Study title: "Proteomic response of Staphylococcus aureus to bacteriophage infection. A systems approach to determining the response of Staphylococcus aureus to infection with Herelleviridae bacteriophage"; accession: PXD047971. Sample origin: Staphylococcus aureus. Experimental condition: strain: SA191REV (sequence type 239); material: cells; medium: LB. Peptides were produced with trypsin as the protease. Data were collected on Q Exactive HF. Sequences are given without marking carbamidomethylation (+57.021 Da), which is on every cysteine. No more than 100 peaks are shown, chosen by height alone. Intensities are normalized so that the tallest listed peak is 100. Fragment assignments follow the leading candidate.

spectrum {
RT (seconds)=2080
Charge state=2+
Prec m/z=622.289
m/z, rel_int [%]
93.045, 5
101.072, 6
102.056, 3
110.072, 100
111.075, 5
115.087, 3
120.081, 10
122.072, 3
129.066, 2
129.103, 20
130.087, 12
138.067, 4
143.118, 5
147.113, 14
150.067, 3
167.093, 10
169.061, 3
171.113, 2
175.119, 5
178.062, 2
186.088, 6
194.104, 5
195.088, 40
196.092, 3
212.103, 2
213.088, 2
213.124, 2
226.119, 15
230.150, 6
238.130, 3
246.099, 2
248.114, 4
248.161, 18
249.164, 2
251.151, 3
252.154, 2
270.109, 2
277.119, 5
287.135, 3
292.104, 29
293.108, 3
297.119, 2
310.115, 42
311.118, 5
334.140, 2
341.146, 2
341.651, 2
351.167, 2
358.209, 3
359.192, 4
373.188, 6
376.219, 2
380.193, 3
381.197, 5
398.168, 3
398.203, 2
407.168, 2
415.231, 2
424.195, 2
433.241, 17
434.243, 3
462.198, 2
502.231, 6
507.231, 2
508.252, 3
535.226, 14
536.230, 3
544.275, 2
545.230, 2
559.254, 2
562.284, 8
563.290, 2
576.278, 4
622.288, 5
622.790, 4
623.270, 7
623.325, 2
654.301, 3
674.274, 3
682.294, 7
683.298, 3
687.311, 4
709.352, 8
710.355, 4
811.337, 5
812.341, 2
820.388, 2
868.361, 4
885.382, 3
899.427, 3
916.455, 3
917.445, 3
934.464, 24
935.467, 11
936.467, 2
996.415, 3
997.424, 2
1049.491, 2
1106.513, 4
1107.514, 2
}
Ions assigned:
y1+ +K: 147.113
y2+ +T: 248.161
y3+ +Q: 376.219
y4+ +G: 433.241
y5+ +E: 562.284
y6+ +F: 709.352
y8+ +PQ: 934.464
y9+ +D: 1049.491
y10+ +G: 1106.513
b2+ +HG: 195.088
b3+ +D: 310.115
b4+ +P: 407.168
b5+ +Q: 535.226
b6+ +F: 682.294
b7+ +E: 811.337
b8+ +G: 868.361
b9+ +Q: 996.415
y1-H2O+: 129.103
y1-NH3+: 130.087
y2-H2O+: 230.150
y3-H2O+: 358.209
y3-NH3+: 359.192
y4-H2O+: 415.231
y5-H2O+: 544.275
y7-NH3+: 820.388
y8-H2O+: 916.455
y8-NH3+: 917.445
b3-H2O+: 292.104
a2+: 167.093
a5+: 507.231
a6+: 654.301
parent++: 622.288
int(GQ): 186.088
int(DP): 213.088
int(PQ): 226.119
int(GDP): 270.109
int(FE): 277.119
int(GQT): 287.135
int(FEG): 334.140
int(DPQ): 341.146
int(PQF): 373.188
int(GDPQ): 398.168
int(QFEG): 462.198
int(PQFE): 502.231
int(PQFEG): 559.254
int(PQFEGQ): 687.311
imm. Q: 101.072
imm. E: 102.056
imm. H: 110.072
imm. F: 120.081
imm. H 13C: 111.075
b2+ 13C: 196.092
y2+ 13C: 249.164
b3-H2O+ 13C: 293.108
b3+ 13C: 311.118
y4+ 13C: 434.243
b5+ 13C: 536.230
y5+ 13C: 563.290
parent++ 13C: 622.790
b6+ 13C: 683.298
y6+ 13C: 710.355
b7+ 13C: 812.341
y8+ 13C: 935.467
y8+ 13C2: 936.467
b9+ 13C: 997.424
y10+ 13C: 1107.514
Possible identities:
  HGDPQFEGQTK: 0.99
Modifications: none | Formula: C53H78N16O19 | Theoretical neutral mass: 1242.5629 Da | Share of listed intensity explained: 84% | Bonds covered: 10 of 10 | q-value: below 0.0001